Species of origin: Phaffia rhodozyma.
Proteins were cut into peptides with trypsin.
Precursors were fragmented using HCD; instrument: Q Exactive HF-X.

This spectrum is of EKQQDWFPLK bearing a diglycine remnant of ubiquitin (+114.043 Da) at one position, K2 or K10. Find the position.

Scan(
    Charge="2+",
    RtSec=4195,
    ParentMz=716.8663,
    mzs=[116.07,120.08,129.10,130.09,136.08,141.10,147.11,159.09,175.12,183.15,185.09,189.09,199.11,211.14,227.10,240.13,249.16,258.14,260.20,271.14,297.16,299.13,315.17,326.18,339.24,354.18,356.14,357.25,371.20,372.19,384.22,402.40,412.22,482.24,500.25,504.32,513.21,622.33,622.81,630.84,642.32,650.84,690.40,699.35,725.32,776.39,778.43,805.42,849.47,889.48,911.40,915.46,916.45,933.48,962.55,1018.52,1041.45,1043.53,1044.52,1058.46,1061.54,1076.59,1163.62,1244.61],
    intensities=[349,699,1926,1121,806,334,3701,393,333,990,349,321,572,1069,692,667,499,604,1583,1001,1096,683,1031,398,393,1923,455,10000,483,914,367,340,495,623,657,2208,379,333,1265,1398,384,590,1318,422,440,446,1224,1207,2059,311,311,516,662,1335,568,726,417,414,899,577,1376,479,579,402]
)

The modification resides on K2; written in full, EK(+114.04)QQDWFPLK. The ion evidence from y1 at 147.11, y3 at 357.25 and y4 at 504.32 matches a modified K2 and not a modification on K10.

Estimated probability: 99%
Identified fragments:
ion	m/z
imm F	120.08
y1-H2O	129.10
y1-NH3	130.09
y1	147.11
imm W	159.09
int. PL-CO	183.15
int. PL	211.14
y2	260.20
y3-H2O	339.24
b2-H2O	354.18
y3	357.25
int. K(+114.04)Q	371.20
b2	372.19
b3-H2O	482.24
b3	500.25
y4	504.32
y5	690.40
b5-H2O	725.32
y6	805.42
b6-H2O	911.40
y7-NH3	916.45
y7	933.48
y8-H2O	1043.53
y8-NH3	1044.52
b7-H2O	1058.46
y8	1061.54